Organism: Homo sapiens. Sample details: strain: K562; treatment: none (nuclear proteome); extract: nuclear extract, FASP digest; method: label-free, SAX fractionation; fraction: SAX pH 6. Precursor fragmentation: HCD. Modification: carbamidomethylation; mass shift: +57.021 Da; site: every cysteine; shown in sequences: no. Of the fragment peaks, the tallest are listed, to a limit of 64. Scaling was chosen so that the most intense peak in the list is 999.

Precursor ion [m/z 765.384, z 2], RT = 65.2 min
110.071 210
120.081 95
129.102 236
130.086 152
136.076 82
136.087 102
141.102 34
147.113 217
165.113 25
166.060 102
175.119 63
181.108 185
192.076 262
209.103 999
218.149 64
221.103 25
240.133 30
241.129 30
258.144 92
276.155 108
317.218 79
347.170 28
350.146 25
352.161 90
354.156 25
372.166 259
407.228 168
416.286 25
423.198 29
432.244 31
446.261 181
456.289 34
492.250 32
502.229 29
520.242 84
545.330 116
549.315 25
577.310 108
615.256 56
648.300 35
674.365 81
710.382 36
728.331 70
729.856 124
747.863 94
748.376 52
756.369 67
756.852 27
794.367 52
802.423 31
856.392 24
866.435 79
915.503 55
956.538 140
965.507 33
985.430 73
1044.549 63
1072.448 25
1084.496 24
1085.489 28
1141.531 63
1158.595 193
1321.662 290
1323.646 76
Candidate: AHYNELQEVGLEK
ID confidence: 0.99
Close rivals: nothing close
Calculated monoisotopic mass: 1528.7522 Da
Bonds covered: 12 of 12
Protein: mRNA cap guanine-N(7) methyltransferase (RNMT, O43148)
Protein positions: 151-163
Species: Homo sapiens
Residues the ladder does not order: none
Fragment assignments:
110.071 immonium H
129.102 y1-H2O
130.086 y1-NH3
136.076 immonium Y
147.113 y1
181.108 a2
209.103 b2
258.144 y2-H2O
276.155 y2
354.156 b3-H2O
372.166 b3
446.261 y4
520.242 int. YNEL
545.330 y5
615.256 b5
674.365 y6
728.331 b6
729.856 y12++
756.369 precursor-H2O++
802.423 y7
856.392 b7
915.503 y8
985.430 b8
1044.549 y9
1084.496 b9
1141.531 b10
1158.595 y10
1321.662 y11